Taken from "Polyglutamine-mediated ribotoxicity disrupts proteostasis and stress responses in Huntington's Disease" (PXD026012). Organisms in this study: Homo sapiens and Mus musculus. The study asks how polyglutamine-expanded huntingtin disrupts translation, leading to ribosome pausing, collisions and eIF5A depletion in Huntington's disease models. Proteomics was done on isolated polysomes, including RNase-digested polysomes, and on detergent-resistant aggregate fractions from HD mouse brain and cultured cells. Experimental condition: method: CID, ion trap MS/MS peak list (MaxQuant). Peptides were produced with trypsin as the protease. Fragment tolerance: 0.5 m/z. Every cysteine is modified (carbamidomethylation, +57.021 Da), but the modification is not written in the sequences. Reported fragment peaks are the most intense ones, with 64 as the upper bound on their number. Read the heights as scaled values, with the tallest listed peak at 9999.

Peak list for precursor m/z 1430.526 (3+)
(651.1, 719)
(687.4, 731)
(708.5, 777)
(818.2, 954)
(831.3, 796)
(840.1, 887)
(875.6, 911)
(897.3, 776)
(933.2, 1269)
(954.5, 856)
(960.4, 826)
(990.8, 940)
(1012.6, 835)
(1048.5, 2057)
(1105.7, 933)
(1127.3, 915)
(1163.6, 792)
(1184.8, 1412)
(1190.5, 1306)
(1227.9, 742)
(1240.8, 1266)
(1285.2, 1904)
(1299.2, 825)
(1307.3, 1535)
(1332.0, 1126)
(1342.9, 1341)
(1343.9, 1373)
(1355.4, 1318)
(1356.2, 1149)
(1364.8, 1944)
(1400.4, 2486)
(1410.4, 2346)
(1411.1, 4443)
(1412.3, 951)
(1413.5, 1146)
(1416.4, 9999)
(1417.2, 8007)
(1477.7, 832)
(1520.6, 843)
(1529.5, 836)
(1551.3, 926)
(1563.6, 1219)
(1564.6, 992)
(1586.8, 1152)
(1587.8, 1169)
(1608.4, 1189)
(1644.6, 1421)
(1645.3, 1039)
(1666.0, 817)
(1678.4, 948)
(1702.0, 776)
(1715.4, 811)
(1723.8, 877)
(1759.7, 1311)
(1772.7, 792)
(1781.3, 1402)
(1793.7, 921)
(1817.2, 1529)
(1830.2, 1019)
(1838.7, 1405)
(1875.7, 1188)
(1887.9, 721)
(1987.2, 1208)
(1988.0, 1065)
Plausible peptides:
1) (+43.01)-LAADEDDDDDDEEDDDEDDDDDDFDDEEAEEKAPVKK 25%
Observed mass: 4288.556 Da
Identified fragments: y15++ = 875.6, y17++ = 990.8, y19++ = 1105.7, y21++ = 1227.9, y22++ = 1285.2, y23++ = 1342.9, y24++ = 1400.4, y26++ = 1529.5, y27++ = 1586.8, y28++ = 1644.6, y29++ = 1702.0